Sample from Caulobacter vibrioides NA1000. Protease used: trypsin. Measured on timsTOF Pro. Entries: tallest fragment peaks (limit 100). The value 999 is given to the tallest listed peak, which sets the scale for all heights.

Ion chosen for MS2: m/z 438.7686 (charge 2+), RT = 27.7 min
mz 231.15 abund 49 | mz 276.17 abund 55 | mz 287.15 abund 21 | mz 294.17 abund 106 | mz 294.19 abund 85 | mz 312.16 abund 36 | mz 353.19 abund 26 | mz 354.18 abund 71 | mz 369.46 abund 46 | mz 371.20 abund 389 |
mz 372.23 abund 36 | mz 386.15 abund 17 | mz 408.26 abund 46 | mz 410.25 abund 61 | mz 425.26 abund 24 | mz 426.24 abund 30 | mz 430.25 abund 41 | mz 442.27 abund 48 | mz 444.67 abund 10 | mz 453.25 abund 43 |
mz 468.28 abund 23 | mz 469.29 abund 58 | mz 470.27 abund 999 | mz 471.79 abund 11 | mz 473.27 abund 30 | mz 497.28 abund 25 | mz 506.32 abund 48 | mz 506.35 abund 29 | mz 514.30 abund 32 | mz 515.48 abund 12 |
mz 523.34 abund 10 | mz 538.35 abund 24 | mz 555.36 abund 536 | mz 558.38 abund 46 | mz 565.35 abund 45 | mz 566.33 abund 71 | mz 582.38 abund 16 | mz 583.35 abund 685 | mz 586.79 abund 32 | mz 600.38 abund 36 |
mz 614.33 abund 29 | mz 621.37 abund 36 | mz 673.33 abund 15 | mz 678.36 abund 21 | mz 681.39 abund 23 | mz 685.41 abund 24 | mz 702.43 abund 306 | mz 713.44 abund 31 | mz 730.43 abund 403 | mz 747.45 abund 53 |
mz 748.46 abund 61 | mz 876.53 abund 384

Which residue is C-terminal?
Lysine (K)

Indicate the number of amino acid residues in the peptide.
Peptide length = 7 residues.

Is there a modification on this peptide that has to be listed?
The answer is no.

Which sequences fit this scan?
RVDVLFK
Conf.: almost certain

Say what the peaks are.
294.19: y2 +FK, 621.37: y5 +DVL, 371.20: b3 +RVD, 470.27: b4 +V, 583.35: b5 +L, 730.43: b6 +F, 702.43: y6-H2O, 353.19: b3-H2O, 354.18: b3-NH3, 453.25: b4-NH3, 565.35: b5-H2O, 566.33: b5-NH3, 555.36: a5, 430.25: prec-NH3++, 876.53: prec

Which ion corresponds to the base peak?
The ion at m/z 470.27 is b4, corresponding to the first 4 residues (RVDV), charge 1+.

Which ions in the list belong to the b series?
b3, b4, b5 and b6.